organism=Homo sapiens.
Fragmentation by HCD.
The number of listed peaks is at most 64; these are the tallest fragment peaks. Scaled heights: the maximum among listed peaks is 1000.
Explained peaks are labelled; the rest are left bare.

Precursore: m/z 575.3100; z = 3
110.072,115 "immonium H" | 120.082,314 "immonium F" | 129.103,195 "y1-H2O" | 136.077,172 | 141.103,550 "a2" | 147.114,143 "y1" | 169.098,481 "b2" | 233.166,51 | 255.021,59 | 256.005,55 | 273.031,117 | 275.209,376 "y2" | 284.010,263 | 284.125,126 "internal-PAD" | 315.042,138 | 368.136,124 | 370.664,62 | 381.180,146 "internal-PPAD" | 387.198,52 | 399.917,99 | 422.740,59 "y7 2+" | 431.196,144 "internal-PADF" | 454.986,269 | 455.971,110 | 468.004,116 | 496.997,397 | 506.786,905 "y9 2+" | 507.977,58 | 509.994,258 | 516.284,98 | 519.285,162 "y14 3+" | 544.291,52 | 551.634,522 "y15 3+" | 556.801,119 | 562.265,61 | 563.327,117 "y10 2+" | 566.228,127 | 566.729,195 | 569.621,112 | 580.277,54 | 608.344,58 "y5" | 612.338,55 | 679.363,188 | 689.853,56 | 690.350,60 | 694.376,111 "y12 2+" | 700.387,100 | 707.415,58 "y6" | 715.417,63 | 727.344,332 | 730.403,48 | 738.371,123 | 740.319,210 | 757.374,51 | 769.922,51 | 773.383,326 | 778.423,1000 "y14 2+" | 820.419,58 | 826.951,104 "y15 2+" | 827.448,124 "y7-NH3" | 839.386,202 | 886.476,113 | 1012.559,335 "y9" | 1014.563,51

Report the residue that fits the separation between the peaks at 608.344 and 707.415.
That is a gap of 99.071, so it matches valine (V) (residue mass 99.068).

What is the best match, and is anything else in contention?
APPADFIPAHVAFDKK (probable, 90%)